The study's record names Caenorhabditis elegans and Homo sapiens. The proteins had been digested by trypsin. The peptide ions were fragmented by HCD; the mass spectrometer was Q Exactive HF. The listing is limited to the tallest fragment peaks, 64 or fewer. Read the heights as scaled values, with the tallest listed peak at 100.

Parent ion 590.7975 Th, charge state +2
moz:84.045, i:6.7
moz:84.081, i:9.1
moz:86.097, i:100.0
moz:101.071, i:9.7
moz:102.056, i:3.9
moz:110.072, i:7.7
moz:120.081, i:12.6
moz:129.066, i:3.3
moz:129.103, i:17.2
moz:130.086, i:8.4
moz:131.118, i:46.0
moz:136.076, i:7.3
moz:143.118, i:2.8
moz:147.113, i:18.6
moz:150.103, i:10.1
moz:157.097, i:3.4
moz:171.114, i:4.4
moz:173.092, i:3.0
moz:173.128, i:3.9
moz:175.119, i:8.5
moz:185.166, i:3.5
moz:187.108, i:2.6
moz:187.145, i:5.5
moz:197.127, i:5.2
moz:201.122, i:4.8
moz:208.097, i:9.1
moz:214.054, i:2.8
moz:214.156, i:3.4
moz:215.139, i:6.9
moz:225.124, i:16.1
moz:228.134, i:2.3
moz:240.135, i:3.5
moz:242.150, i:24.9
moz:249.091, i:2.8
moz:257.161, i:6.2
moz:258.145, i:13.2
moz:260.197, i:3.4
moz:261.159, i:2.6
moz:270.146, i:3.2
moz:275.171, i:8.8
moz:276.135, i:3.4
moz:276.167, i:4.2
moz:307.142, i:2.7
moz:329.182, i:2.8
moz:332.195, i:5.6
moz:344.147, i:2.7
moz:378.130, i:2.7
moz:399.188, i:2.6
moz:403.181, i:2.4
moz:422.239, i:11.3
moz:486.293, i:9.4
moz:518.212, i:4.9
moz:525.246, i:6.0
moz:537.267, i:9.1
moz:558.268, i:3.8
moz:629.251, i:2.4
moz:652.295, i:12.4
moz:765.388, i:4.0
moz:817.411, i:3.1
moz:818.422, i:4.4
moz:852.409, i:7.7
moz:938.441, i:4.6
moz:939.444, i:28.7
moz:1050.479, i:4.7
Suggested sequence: LQSSIDDFQK
Assignment confidence: 99%
Theoretical neutral mass: 1179.5772 Da; Error: +2.8 ppm; Share of listed intensity explained: 64%; Backbone bonds with an ion: 7 of 9; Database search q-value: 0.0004; Organism: Caenorhabditis elegans; Observed mass: 1179.580 Da
Matched peaks:
moz:84.045, i:6.7, assignment:imm Q-17
moz:84.081, i:9.1, assignment:imm K-17
moz:86.097, i:100.0, assignment:imm L/I
moz:101.071, i:9.7, assignment:imm Q
moz:102.056, i:3.9, assignment:n/a
moz:110.072, i:7.7, assignment:n/a
moz:120.081, i:12.6, assignment:imm F
moz:129.066, i:3.3, assignment:n/a
moz:129.103, i:17.2, assignment:y1-18
moz:130.086, i:8.4, assignment:y1-17
moz:131.118, i:46.0, assignment:n/a
moz:136.076, i:7.3, assignment:n/a
moz:143.118, i:2.8, assignment:n/a
moz:147.113, i:18.6, assignment:y1
moz:150.103, i:10.1, assignment:n/a
moz:157.097, i:3.4, assignment:n/a
moz:171.114, i:4.4, assignment:n/a
moz:173.092, i:3.0, assignment:n/a
moz:173.128, i:3.9, assignment:int(SI-28)
moz:175.119, i:8.5, assignment:n/a
moz:185.166, i:3.5, assignment:n/a
moz:187.108, i:2.6, assignment:n/a
moz:187.145, i:5.5, assignment:n/a
moz:197.127, i:5.2, assignment:n/a
moz:201.122, i:4.8, assignment:int(SI)
moz:208.097, i:9.1, assignment:n/a
moz:214.054, i:2.8, assignment:n/a
moz:214.156, i:3.4, assignment:a2
moz:215.139, i:6.9, assignment:n/a
moz:225.124, i:16.1, assignment:b2-17
moz:228.134, i:2.3, assignment:n/a
moz:240.135, i:3.5, assignment:n/a
moz:242.150, i:24.9, assignment:b2
moz:249.091, i:2.8, assignment:n/a
moz:257.161, i:6.2, assignment:y2-18
moz:258.145, i:13.2, assignment:y2-17
moz:260.197, i:3.4, assignment:n/a
moz:261.159, i:2.6, assignment:n/a
moz:270.146, i:3.2, assignment:n/a
moz:275.171, i:8.8, assignment:y2
moz:276.135, i:3.4, assignment:int(FQ)
moz:276.167, i:4.2, assignment:n/a
moz:307.142, i:2.7, assignment:n/a
moz:329.182, i:2.8, assignment:b3
moz:332.195, i:5.6, assignment:n/a
moz:344.147, i:2.7, assignment:int(IDD)
moz:378.130, i:2.7, assignment:int(DDF)
moz:399.188, i:2.6, assignment:b4-17
moz:403.181, i:2.4, assignment:int(SSID)
moz:422.239, i:11.3, assignment:y3
moz:486.293, i:9.4, assignment:n/a
moz:518.212, i:4.9, assignment:n/a
moz:525.246, i:6.0, assignment:y9-18^2
moz:537.267, i:9.1, assignment:y4
moz:558.268, i:3.8, assignment:n/a
moz:629.251, i:2.4, assignment:n/a
moz:652.295, i:12.4, assignment:y5
moz:765.388, i:4.0, assignment:n/a
moz:817.411, i:3.1, assignment:n/a
moz:818.422, i:4.4, assignment:n/a
moz:852.409, i:7.7, assignment:y7
moz:938.441, i:4.6, assignment:n/a
moz:939.444, i:28.7, assignment:y8
moz:1050.479, i:4.7, assignment:y9-17